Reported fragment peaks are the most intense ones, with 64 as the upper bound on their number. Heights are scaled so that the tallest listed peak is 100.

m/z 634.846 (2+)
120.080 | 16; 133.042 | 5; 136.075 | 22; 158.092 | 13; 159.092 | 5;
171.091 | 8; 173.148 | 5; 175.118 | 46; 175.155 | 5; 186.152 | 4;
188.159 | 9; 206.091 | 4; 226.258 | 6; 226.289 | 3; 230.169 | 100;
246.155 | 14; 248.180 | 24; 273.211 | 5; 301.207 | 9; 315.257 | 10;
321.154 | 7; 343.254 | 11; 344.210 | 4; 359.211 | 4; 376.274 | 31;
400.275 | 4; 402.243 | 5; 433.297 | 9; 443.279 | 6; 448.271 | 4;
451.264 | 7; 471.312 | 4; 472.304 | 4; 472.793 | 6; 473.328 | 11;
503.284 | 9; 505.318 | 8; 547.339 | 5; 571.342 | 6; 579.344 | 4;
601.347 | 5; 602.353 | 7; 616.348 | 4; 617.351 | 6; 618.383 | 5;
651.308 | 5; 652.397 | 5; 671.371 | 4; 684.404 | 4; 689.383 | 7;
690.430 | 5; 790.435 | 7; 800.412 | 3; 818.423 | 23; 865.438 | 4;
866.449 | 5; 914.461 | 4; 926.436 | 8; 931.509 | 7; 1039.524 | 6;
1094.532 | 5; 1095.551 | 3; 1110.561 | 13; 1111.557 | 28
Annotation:
- 175.118: y1 +R
- 451.264: y3 +IY
- 926.436: y7
- 343.254: b1 +[TMT6plex]-L
- 503.284: b2 +C[Carbamidomethyl]
- 602.353: b3 +V
- 689.383: b4 +S
- 818.423: b5 +E
- 931.509: b6 +I
- 158.092: y1-NH3
- 321.154: y2-NH3
- 671.371: b4-H2O
- 800.412: b5-H2O
- 315.257: a1
- 790.435: a5
- 133.042: imm(C(cam))
- 136.075: imm(Y)
- 230.169: whole tag
What it could be:
#1 [TMT6plex]-LC[Carbamidomethyl]VSEIYR: secure, 99%
PTMs: a TMT 6/10/11-plex tag on the N-terminus and carbamidomethylation on C2; Bond coverage: 7 of 7; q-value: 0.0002; Protein: Insulin-like growth factor 1 receptor (IGF1R, P08069); Location: 454-461; Species: Homo sapiens; Order not fixed by the main ion series: none

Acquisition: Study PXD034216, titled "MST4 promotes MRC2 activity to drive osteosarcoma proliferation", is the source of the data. The sample material stems from Homo sapiens. The sample: strain: SaOS-2; material: osteosarcoma cells; tmt mix: MST4 overexpression and empty vector control, three replicates each. enzyme=trypsin. Fragmentation by HCD; spectra measured on Orbitrap Fusion.